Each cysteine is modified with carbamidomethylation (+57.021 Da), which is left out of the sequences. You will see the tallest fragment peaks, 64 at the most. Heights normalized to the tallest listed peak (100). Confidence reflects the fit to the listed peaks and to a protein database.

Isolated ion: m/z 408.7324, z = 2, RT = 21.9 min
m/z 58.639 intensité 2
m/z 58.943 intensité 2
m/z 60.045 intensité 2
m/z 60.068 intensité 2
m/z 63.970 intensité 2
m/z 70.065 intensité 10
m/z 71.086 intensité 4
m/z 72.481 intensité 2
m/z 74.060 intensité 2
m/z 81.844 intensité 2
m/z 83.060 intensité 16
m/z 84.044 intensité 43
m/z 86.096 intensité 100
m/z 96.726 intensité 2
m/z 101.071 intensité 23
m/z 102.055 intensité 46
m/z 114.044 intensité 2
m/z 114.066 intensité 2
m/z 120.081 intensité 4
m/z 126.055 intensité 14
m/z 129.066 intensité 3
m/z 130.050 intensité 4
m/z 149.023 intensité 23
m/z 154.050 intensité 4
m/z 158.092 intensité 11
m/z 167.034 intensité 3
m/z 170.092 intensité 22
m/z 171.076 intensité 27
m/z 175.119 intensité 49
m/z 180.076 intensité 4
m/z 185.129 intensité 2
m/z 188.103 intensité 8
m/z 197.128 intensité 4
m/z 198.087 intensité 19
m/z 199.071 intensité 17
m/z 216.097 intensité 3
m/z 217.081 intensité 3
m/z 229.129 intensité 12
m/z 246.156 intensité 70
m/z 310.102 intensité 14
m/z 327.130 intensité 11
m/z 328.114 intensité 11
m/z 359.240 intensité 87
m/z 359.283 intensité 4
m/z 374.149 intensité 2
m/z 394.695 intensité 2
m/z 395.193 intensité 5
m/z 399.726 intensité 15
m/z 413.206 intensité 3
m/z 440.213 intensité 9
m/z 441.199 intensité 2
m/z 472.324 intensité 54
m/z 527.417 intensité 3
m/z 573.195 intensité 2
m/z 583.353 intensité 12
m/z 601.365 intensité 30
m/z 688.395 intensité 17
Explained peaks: 175.119 (y1 +R), 246.156 (y2 +A), 359.240 (y3 +L), 472.324 (y4 +L), 601.365 (y5 +E), 688.395 (y6 +S), 216.097 (b2 +QS), 158.092 (y1-NH3), 229.129 (y2-NH3), 583.353 (y5-H2O), 198.087 (b2-H2O), 199.071 (b2-NH3), 327.130 (b3-H2O), 328.114 (b3-NH3), 440.213 (b4-H2O), 441.199 (b4-NH3), 101.071 (a1), 188.103 (a2), 399.726 (p-H2O++), 185.129 (internal LA), 217.081 (internal SE), 60.045 (imm S), 84.044 (imm E-H2O), 86.096 (imm L/I), 102.055 (imm E)
Top hit: QSELLAR
Assignment confidence: 0.99
Calculated mass: 815.4501 Da
Precursor error: +0.2 ppm
Explained intensity: 77%
Backbone bonds with an ion: 6 of 6
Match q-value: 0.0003

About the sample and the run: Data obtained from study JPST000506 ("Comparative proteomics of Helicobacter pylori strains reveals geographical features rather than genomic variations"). Experimental condition: organism: Helicobacter pylori. Digest: trypsin.